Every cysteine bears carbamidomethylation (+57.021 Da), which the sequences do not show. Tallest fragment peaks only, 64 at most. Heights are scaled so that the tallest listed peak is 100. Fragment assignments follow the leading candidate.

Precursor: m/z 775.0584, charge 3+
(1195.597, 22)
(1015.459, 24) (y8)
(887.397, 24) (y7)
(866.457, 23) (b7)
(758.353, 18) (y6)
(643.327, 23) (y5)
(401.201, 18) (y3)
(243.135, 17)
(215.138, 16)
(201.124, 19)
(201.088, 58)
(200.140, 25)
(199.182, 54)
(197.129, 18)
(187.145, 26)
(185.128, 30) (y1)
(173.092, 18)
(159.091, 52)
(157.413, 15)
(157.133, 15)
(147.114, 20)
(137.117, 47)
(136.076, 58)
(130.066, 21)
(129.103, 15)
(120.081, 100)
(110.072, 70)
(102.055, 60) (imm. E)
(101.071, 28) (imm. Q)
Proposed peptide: IR[+10.0083]ELESQISELQEDLESER[+10.0083]
Match confidence: good, 90%
Modifications: a heavy SILAC label on R2 and a heavy SILAC label on R19
Precursor mass error: +3.4 ppm
Share of listed intensity explained: 27%
Cleavages seen: 7 of 18
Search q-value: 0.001
Protein match: Myosin-9 (MYH9, P35579)
Protein positions: 1106-1124
Stretches of unproven order: I1-Q7, I8-L11, L15-E16, S17-E18

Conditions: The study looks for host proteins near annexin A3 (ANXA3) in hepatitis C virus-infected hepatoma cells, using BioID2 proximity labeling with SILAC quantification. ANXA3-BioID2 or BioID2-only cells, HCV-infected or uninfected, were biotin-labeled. Sample conditions: organism: Homo sapiens; hepatitis C virus; strain: Huh7.5; material: cell lysate streptavidin pull-down; extract: biotinylated proteins, streptavidin enrichment, in-gel trypsin digest. The proteins were cleaved with trypsin. The spectra come from Q Exactive, and fragmentation was by HCD.